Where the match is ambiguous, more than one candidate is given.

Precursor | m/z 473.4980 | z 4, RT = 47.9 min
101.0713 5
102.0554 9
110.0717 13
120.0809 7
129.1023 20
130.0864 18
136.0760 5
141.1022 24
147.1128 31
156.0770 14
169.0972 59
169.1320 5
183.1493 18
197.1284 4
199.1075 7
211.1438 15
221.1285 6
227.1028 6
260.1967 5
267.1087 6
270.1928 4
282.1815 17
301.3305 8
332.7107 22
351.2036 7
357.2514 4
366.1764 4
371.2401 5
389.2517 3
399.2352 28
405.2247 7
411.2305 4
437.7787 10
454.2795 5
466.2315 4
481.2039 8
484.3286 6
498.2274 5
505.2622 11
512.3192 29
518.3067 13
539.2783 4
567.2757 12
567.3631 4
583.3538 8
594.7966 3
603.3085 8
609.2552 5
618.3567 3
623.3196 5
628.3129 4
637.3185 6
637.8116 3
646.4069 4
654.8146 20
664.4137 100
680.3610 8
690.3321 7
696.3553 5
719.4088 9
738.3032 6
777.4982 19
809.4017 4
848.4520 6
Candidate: RLELACQDRSTLGDSVK
Match probability: 99%
Chemical formula: C77H135N25O28S
Monoisotopic mass: 1889.9629 Da
Explained intensity: 30%
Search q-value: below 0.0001
Protein match: BTB/POZ domain-containing protein 8 (Btbd8, D3YUB6)
Location: 1002-1018
Measured neutral mass: 1889.963 Da
Ion assignments: 101.0713 -> immonium Q | 102.0554 -> immonium E | 129.1023 -> y_1-H2O | 130.0864 -> y_1-NH3 | 147.1128 -> y_1 | 270.1928 -> b_2 | 371.2401 -> a_3 | 399.2352 -> b_3 | 505.2622 -> y_5 | 512.3192 -> b_4 | 539.2783 -> y_10++ | 583.3538 -> b_5 | 594.7966 -> y_11-NH3++ | 603.3085 -> y_11++ | 628.3129 -> b_11-H2O++ | 637.3185 -> b_11++ | 654.8146 -> y_12++ | 690.3321 -> y_13++
Apparently also in the isolation window: HEVDQELTDGFK (3+, m/z 473.22): 267.1087 -> b_2 | 351.2036 -> y_3 | 366.1764 -> b_3 | 466.2315 -> y_4 | 481.2039 -> b_4 | 567.2757 -> y_5 | 680.3610 -> y_6 | 738.3032 -> b_6 | 809.4017 -> y_7

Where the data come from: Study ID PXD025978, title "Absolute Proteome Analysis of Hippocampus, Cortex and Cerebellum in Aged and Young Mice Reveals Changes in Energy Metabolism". The biological source of the sample is Mus musculus. Conditions of this sample: strain: C57BL/10J; extract: SDS lysate, MED FASP LysC and trypsin digest. Peptides were generated by digestion with trypsin. The instrument was Q Exactive HF, and the fragmentation method was HCD.